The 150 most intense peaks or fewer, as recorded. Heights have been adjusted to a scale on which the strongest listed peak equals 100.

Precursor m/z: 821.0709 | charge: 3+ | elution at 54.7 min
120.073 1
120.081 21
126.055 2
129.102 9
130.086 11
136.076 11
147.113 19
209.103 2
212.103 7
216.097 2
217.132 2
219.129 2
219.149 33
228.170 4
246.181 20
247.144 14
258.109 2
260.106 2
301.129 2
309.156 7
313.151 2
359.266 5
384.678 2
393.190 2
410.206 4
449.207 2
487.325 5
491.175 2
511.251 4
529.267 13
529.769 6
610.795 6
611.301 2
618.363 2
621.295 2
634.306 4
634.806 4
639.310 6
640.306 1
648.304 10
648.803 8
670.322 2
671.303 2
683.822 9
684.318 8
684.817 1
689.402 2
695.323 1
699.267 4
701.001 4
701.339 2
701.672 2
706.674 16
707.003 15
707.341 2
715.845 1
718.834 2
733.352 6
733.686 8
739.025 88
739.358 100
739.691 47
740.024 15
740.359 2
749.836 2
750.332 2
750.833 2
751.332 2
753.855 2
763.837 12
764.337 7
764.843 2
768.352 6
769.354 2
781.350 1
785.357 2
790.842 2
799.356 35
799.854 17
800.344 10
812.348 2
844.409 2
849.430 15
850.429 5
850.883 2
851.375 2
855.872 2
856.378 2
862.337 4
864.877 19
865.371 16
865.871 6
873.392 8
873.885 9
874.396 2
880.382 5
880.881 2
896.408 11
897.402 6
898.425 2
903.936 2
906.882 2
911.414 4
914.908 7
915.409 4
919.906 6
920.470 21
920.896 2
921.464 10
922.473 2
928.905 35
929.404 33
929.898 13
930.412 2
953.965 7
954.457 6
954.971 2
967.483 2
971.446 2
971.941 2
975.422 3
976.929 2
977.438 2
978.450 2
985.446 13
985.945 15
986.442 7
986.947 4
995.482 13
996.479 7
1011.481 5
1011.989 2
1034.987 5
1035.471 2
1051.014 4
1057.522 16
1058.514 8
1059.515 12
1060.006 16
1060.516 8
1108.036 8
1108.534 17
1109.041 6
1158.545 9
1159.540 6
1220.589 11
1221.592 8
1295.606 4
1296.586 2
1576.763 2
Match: VFPPNTTQEQVYHAC[Carbamidomethyl]AMQIVK
Match confidence: secure
Monoisotopic mass: 2460.1930 Da | Mass error: -0.9 ppm | Cleavages seen: 14 of 20 | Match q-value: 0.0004 | Species: Homo sapiens | Observed mass: 2460.191 Da | Order not fixed by the main ion series: V1-F2, P4-N5, T6-Q8, E9-V11
Matched peaks: imm F 120.081, y1-H2O 129.102, y1-NH3 130.086, imm Y 136.076, y1 147.113, a2 219.149, y2-H2O 228.170, y2 246.181, b2 247.144, int PPN 309.156, int PNT 313.151, y3 359.266, int PPNT 410.206, y4 487.325, int C[Carbamidomethyl]AMQ 491.175, int PPNTT 511.251, y9++ 529.267, y9++ iso1 529.769, y10++ 610.795, y10++ iso1 611.301, y5 618.363, b6-NH3 639.310, int PNTTQE 671.303, y6 689.402, y18+++ 706.674, y18+++ iso1 707.003, y18+++ iso2 707.341, y12-NH3++ 715.845, y19+++ 739.025, y19+++ iso1 739.358, y19+++ iso2 739.691, y19+++ iso3 740.024, y14-NH3++ 844.409, y7 849.430, y7 iso1 850.429, y8 920.470, y16++ 953.965, y9 1057.522, y18++ 1059.515, y19++ 1108.036, y19++ iso1 1108.534, y19++ iso2 1109.041, y10 1220.589, y10 iso1 1221.592, y13 1576.763

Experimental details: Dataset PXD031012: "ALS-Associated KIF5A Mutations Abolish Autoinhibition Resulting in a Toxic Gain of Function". The sample was sourced from Homo sapiens. Sample details: strain: SK-N-AS; material: cell lysate; genotype: V5-KIF5A wild type; treatment: anti-V5 immunoprecipitation; time: 24 h after transfection; extract: V5 immunoprecipitate eluate; method: nanoLC C18, positive mode, DDA, Q Exactive. Digestion of the proteins employed trypsin.